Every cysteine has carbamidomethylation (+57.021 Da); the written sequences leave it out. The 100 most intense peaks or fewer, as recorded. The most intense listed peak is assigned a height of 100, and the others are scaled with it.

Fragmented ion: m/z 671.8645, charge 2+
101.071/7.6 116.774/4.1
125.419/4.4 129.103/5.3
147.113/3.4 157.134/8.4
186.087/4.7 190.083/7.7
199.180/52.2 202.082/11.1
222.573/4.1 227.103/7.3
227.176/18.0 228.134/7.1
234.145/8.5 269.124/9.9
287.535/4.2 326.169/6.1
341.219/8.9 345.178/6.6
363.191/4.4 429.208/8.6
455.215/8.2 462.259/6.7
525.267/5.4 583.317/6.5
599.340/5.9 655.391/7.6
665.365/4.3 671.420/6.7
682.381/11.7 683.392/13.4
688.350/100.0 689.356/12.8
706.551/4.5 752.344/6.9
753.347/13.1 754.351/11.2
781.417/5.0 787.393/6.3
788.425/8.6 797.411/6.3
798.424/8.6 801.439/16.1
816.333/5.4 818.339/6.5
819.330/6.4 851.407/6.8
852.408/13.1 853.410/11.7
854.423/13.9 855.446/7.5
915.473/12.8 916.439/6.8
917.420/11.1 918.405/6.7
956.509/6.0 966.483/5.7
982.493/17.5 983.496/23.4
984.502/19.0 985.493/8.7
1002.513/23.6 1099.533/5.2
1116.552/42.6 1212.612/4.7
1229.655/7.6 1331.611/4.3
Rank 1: ILNSNLPEVESK
Confidence: 99%
Modifications: none; Elemental formula: C58H99N15O21; Precursor mass error: +0.3 ppm; Cleavages seen: 10 of 11; From protein: MIOREX complex component 5 (MRX5, P47007); Neutral mass: 1341.714 Da; Order not fixed by the main ion series: P7-E8
Labelled peaks: 688.350 -> y6, 199.180 -> a2, 1116.552 -> y10, 1002.513 -> y9, 227.176 -> b2, 801.439 -> y7, 689.356 -> y6 isotope, 915.473 -> y8, 202.082 -> int. NS, 341.219 -> b3, 429.208 -> int. LNSN, 234.145 -> y2, 455.215 -> int. PEVE, 1229.655 -> y11, 227.103 -> int. PE, 228.134 -> int. LN, 462.259 -> y4, 345.178 -> y3-H2O, 326.169 -> int. PEV, 525.267 -> b5-NH3, 129.103 -> y1-H2O, 1099.533 -> y10-NH3, 1212.612 -> y11-NH3, 363.191 -> y3, 147.113 -> y1

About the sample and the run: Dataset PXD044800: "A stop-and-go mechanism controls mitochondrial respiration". The sample under study is from Saccharomyces cerevisiae. The sample: material: mitochondria. Proteins were proteolysed with trypsin. The mass spectrometer was Orbitrap Exploris 480.